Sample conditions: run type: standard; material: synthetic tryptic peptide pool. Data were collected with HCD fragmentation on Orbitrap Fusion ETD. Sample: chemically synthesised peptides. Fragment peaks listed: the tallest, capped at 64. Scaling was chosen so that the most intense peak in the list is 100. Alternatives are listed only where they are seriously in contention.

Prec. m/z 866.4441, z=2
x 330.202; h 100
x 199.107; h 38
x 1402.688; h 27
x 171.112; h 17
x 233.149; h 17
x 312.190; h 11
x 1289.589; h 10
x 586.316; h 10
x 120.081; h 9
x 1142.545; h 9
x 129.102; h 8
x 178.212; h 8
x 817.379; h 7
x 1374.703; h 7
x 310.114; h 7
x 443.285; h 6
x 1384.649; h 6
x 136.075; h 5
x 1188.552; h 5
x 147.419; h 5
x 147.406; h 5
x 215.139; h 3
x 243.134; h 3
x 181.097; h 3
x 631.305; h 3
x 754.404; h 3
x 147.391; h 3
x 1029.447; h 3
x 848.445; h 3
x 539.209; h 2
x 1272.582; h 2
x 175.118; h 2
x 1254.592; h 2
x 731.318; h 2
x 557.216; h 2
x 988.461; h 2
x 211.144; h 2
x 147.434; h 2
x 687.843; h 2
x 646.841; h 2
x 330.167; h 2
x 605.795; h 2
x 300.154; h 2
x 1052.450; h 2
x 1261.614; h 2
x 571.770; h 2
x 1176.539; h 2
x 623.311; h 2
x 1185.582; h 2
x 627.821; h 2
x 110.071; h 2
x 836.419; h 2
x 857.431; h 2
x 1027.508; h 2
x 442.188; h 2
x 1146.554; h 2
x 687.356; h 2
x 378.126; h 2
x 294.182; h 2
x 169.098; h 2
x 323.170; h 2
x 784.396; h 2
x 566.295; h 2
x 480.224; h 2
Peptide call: ITKNEPASADDFLPTL
Match confidence: confident, 99%
Could also be: none close
Modified residues: none
Molecular formula: C77H122N18O27
Calculated monoisotopic mass: 1730.8727 Da
Matched intensity: 73%
Cleavages seen: 8 of 15
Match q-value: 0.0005
Neutral mass: 1730.874 Da
Fragment ions:
- y(3), 330.202
- internal PT, 199.107
- b(13), 1402.688
- internal PT-CO, 171.112
- y(2), 233.149
- y(3)-H2O, 312.190
- b(12), 1289.589
- b(5), 586.316
- F immonium, 120.081
- b(11), 1142.545
- a(13), 1374.703
- y(4), 443.285
- b(13)-H2O, 1384.649
- b(2), 215.139
- internal PT-H2O, 181.097
- b(7), 754.404
- b(12)-NH3, 1272.582
- internal PASADD, 557.216
- internal LP, 211.144
- a(12), 1261.614
- b(11)++, 571.770
- prec-H2O++, 857.431
- b(10), 1027.508
- internal PASAD, 442.188
- y(11), 1146.554
- y(6)-H2O, 687.356
- internal DDF, 378.126
- internal PA, 169.098